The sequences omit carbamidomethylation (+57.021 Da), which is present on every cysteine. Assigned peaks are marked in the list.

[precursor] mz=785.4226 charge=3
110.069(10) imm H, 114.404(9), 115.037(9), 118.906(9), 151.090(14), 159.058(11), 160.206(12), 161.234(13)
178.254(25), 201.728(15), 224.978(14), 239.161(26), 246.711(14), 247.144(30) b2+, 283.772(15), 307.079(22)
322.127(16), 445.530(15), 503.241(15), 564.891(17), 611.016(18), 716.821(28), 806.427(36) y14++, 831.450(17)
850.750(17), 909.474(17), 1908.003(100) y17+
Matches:
1. VFVTPQAPLEAIQAYLAGHYR[+10.0083]: 60%
Precursor neutral mass: 2353.246 Da

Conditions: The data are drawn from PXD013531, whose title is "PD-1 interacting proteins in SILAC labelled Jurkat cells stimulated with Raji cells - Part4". This one is from Homo sapiens. Experimental condition: strain: Jurkat T cells with heavy-labelled Raji B cells; material: PD-1-OST affinity-purified complexes from cell lysate; extract: Strep-Tactin affinity purification. The digest was prepared with trypsin. These spectra were measured on Orbitrap Fusion Lumos. Fragment m/z values are singly charged equivalents where a charge could be assigned, and as recorded otherwise.